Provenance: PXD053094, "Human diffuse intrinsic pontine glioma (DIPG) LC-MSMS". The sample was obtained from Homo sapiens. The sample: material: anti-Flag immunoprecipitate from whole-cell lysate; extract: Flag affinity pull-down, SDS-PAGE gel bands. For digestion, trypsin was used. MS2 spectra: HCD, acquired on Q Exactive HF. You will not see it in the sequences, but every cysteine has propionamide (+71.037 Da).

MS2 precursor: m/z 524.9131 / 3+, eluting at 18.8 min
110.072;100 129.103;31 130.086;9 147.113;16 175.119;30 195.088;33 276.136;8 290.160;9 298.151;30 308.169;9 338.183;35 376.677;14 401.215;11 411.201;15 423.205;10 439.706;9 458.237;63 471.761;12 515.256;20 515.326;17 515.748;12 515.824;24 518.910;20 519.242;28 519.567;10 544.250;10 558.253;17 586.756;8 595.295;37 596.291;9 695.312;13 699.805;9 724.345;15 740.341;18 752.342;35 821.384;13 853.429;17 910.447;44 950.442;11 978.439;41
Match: RHEQSGGPEHGPER, confident, 99%
Mods: none; Formula: C63H97N25O23; Error: -0.9 ppm; Intensity explained: 65%; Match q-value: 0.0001; Precursor neutral mass: 1571.717 Da; Residues the ladder does not order: R1-E3, S5-G6, P12-E13
Marked peaks: 175.119 -> y1, 401.215 -> y3, 458.237 -> y4, 595.295 -> y5, 298.151 -> y5^2, 724.345 -> y6, 821.384 -> y7, 411.201 -> y7^2, 439.706 -> y8^2, 423.205 -> b3, 276.136 -> b4^2, 695.312 -> b6, 752.342 -> b7, 376.677 -> b7^2, 978.439 -> b9, 558.253 -> b10^2, 586.756 -> b11^2, 699.805 -> b13^2, 950.442 -> a9, 518.910 -> precursor-18^3, 519.242 -> precursor-17^3, 195.088 -> int. HG, 110.072 -> imm. H